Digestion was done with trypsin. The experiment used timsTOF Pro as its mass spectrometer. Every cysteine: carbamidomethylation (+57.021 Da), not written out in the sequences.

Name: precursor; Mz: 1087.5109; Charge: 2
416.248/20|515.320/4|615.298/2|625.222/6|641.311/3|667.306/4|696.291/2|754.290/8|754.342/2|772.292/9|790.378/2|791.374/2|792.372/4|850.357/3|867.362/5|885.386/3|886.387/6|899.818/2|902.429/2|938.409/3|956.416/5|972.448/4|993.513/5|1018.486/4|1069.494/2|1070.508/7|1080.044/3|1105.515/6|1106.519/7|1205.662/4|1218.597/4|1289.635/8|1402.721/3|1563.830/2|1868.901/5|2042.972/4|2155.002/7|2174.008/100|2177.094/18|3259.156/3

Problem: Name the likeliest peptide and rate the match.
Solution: MSSFGDFIALSDICDVPTAK
Chance of being right: 99%
Close rivals: -

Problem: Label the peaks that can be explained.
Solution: 416.248 -> y4 | 515.320 -> y5 | 790.378 -> y7 | 1018.486 -> y9 | 1105.515 -> y10 | 1218.597 -> y11 | 1289.635 -> y12 | 1402.721 -> y13 | 1868.901 -> y17 | 2042.972 -> y19 | 625.222 -> b6 | 772.292 -> b7 | 885.386 -> b8 | 956.416 -> b9 | 1069.494 -> b10 | 754.290 -> b7-H2O | 867.362 -> b8-H2O | 938.409 -> b9-H2O | 2174.008 -> precursor | 1106.519 -> y10 isotope

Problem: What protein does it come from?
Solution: Bifunctional purine biosynthesis protein ATIC (atic, A0A6P6JL27, Carassius auratus), residues 311 to 330; the same sequence is also encoded elsewhere (other genes: 12).

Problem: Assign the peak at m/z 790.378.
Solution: The m/z 790.378 peak is y7, meaning the last 7 residues (CDVPTAK), charge 1+.

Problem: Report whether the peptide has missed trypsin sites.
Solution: The peptide contains none.